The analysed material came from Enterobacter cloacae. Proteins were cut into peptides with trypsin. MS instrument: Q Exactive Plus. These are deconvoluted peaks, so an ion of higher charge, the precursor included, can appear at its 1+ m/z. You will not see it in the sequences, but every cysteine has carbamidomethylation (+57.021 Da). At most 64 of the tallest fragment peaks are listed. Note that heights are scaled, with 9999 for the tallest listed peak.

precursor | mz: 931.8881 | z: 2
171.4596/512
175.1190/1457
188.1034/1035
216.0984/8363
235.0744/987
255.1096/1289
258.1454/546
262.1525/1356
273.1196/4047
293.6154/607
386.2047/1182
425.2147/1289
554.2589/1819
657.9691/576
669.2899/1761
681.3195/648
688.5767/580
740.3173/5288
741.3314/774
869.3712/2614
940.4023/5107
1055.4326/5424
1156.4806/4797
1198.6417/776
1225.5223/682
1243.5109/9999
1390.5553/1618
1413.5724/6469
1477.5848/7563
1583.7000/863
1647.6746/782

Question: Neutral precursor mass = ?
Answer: The m/z less the proton mass (1.00728), all multiplied by 2, is 1861.762 Da.

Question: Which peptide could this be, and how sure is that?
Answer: NTGLSM[Oxidation]STDAEADEYSR, confident

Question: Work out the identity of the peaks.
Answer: 1243.5109 -> y11 | 216.0984 -> b2 | 1477.5848 -> y13 | 1413.5724 -> y13-CH4SO | 1055.4326 -> y9 | 740.3173 -> y6 | 940.4023 -> y8 | 1156.4806 -> y10 | 273.1196 -> b3 | 869.3712 -> y7 | 554.2589 -> y4 | 669.2899 -> y5 | 1390.5553 -> y12 | 175.1190 -> y1 | 262.1525 -> y2 | 255.1096 -> b3-H2O | 425.2147 -> y3 | 386.2047 -> b4 | 188.1034 -> a2 | 235.0744 -> SM[Oxidation] internal | 1583.7000 -> y15-CH4SO | 1647.6746 -> y15 | 741.3314 -> y6 isotope | 258.1454 -> GLS internal

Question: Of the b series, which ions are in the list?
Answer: b2, b3 and b4.